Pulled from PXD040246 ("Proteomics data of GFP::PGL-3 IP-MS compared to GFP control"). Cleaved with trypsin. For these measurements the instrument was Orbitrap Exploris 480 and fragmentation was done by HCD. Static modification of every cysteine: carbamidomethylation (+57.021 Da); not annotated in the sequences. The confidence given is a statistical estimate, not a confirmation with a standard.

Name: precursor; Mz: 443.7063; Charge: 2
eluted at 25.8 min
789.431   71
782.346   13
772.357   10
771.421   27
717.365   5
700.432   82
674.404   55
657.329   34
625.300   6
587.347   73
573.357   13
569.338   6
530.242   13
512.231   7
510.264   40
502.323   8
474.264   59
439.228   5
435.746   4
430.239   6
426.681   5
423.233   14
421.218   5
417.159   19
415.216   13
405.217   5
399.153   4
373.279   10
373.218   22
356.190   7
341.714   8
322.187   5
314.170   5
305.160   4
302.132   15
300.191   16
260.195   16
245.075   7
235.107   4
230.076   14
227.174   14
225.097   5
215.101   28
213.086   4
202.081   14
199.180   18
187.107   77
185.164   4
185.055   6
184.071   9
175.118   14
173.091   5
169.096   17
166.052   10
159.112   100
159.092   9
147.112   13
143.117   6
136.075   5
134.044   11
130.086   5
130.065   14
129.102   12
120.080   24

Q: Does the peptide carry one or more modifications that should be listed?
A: Nope.

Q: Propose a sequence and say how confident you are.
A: NDFSTFR - 0.99

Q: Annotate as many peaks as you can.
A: [(120.080, "imm. F"), (175.118, "y1"), (202.081, "a2"), (230.076, "b2"), (305.160, "y2-NH3"), (322.187, "y2"), (423.233, "y3"), (510.264, "y4"), (657.329, "y5"), (772.357, "y6")]